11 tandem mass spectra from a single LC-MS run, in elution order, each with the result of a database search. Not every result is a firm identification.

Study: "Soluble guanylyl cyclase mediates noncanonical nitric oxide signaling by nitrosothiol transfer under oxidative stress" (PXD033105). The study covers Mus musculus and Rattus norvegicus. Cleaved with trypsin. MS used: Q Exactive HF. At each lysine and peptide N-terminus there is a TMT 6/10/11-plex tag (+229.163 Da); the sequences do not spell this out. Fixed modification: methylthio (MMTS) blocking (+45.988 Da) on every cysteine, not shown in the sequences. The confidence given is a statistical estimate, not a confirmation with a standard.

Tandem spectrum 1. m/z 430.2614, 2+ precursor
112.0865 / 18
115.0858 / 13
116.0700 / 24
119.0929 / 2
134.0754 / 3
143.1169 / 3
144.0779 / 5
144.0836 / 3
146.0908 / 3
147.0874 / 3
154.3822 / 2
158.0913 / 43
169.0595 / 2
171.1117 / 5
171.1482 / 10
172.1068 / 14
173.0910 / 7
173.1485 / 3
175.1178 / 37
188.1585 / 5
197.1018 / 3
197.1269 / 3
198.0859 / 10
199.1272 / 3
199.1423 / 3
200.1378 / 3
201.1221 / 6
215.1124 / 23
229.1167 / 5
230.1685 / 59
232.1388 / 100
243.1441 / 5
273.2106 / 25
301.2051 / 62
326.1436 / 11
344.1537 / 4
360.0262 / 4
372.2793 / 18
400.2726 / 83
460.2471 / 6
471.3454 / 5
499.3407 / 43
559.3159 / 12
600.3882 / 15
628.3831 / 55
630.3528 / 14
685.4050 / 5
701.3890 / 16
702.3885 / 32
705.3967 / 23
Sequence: unknown

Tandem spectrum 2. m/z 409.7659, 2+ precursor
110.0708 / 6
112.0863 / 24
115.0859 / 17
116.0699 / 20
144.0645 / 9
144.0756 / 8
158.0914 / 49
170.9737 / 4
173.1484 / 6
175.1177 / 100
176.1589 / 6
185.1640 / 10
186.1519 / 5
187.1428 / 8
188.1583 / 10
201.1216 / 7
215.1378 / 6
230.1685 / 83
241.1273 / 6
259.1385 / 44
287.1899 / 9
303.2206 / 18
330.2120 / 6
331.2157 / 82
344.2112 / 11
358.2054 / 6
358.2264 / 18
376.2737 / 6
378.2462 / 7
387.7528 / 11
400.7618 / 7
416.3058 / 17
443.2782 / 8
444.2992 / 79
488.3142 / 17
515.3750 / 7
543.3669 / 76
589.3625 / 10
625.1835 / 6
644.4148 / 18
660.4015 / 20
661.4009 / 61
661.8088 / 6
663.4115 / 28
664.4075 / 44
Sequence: no reliable match

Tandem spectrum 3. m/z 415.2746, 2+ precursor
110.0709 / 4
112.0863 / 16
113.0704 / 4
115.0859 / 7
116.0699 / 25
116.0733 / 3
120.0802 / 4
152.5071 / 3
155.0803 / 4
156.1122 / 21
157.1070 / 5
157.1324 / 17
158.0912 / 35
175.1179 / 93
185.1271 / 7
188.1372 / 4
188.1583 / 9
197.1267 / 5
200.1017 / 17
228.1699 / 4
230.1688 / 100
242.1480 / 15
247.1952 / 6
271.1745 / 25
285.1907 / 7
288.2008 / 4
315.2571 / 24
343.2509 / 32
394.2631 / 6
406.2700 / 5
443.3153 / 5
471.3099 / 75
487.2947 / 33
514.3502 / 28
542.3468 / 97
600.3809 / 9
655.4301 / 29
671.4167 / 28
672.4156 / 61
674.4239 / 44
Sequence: not identified

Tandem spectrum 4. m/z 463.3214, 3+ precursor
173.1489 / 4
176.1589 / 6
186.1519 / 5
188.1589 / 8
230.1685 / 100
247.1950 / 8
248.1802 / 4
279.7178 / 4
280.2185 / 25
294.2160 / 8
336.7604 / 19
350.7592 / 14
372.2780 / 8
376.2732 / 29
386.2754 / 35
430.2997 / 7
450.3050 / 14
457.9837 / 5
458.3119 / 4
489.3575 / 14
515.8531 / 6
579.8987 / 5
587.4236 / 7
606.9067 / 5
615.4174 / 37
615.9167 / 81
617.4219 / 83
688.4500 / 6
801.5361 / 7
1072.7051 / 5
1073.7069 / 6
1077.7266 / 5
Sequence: KALGALK [60%]
Annotated peaks: 230.1685 [intact tag], 386.2754 [b3^2+], 376.2732 [y1], 489.3575 [y2], 450.3050 [b5^2+], 294.2160 [b1^2+], 801.5361 [y6], 587.4236 [b1]

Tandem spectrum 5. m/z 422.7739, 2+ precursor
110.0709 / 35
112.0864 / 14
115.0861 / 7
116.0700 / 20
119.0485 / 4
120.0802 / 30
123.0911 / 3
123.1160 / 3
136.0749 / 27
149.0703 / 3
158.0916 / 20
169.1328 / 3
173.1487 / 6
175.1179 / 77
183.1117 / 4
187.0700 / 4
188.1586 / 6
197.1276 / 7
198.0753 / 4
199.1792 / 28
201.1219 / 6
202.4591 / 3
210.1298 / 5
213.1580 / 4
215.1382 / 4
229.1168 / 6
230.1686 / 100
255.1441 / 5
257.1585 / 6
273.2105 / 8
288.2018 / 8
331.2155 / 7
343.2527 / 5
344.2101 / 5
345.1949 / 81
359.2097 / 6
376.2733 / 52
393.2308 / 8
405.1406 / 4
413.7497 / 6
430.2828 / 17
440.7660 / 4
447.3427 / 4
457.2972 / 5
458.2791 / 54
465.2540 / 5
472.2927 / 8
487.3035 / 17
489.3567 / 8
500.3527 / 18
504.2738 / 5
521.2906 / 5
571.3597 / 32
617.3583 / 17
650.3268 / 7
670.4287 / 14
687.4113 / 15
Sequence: not identified

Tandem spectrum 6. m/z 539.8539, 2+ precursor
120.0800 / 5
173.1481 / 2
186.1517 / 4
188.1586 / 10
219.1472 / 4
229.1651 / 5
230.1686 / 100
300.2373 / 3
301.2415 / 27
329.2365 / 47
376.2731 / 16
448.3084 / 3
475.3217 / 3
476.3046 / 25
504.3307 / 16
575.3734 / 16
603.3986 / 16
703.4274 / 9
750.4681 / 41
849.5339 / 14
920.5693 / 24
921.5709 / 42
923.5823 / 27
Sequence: no peptide assigned

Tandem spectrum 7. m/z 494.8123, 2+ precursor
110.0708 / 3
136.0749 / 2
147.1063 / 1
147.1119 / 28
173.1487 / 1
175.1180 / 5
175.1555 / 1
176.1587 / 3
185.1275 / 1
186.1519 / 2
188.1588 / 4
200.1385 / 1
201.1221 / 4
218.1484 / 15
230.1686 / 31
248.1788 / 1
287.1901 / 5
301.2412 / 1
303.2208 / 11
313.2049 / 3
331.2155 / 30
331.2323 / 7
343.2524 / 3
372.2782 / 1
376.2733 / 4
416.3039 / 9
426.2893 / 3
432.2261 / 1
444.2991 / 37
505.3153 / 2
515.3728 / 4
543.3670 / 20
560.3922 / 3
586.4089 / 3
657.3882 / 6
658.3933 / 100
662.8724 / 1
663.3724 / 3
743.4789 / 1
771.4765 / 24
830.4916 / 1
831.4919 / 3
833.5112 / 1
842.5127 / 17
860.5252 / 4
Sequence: unidentified

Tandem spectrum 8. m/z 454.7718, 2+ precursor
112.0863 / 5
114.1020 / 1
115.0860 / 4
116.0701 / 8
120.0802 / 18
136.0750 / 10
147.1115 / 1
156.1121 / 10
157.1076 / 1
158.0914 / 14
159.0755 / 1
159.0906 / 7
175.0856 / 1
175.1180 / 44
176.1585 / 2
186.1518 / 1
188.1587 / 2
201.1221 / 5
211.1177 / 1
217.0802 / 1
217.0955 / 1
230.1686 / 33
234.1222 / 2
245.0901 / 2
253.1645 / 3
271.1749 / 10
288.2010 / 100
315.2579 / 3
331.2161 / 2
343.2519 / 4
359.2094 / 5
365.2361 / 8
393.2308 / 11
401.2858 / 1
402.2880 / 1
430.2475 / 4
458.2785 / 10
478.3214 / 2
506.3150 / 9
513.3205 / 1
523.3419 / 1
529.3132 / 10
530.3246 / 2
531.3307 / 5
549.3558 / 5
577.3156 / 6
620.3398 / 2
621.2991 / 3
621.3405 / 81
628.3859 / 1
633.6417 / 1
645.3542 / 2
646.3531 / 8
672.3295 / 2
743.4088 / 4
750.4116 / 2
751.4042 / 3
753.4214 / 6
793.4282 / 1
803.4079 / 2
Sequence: unassigned

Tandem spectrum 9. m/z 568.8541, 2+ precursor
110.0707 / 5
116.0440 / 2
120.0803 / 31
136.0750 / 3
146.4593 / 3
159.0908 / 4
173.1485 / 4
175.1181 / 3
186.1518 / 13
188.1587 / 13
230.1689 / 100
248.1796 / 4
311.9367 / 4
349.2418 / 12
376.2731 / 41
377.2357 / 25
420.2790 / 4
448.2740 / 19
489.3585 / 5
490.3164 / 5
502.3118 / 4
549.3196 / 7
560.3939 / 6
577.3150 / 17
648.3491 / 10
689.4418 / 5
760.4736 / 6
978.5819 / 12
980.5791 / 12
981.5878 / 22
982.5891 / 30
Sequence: no confident match

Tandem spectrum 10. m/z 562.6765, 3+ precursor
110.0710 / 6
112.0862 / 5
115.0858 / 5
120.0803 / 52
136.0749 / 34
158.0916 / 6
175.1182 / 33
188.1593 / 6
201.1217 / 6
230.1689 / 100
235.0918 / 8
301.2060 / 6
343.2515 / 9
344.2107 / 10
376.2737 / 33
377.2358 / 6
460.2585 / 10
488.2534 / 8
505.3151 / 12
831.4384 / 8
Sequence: not identified

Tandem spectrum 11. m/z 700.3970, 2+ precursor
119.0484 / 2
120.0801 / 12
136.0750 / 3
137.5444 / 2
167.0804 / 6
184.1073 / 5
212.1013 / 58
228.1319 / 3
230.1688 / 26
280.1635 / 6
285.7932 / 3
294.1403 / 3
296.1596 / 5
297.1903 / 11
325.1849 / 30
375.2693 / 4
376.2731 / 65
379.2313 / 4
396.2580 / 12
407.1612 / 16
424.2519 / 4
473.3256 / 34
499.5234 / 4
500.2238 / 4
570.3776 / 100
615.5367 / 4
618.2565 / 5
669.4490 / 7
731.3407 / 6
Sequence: not identified